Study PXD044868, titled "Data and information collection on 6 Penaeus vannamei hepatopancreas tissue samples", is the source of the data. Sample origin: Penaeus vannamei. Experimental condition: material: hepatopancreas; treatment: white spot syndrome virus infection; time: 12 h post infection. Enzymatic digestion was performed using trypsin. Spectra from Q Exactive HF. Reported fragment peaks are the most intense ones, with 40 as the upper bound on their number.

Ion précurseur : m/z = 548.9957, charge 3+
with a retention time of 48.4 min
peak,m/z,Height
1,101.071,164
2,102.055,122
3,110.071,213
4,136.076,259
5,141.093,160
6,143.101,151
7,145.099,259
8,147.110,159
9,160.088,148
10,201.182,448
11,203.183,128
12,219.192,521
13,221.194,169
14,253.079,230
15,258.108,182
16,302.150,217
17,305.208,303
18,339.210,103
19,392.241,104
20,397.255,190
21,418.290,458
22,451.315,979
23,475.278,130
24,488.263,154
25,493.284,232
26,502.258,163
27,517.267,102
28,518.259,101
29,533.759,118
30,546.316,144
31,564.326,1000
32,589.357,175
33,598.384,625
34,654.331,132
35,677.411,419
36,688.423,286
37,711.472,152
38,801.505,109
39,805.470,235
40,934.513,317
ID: (+304.21)-STAIQEIFK(+304.21) (toss-up, 50%); alternatively (+304.21)-STAIQELFK(+304.21) (toss-up, 50%)
These differ only by I and L, which have the same mass.
Fragment ions, taking the likeliest candidate:
ion	m/z
Imm-Q	101.071
Imm-E	102.055
internal-QE	258.108
b1	392.241
y1	451.315
b2-H2O	475.278
b2	493.284
internal-QEIF	518.259
b3-H2O	546.316
b3	564.326
y2	598.384
b4	677.411
y3	711.472
b5	805.470
b6	934.513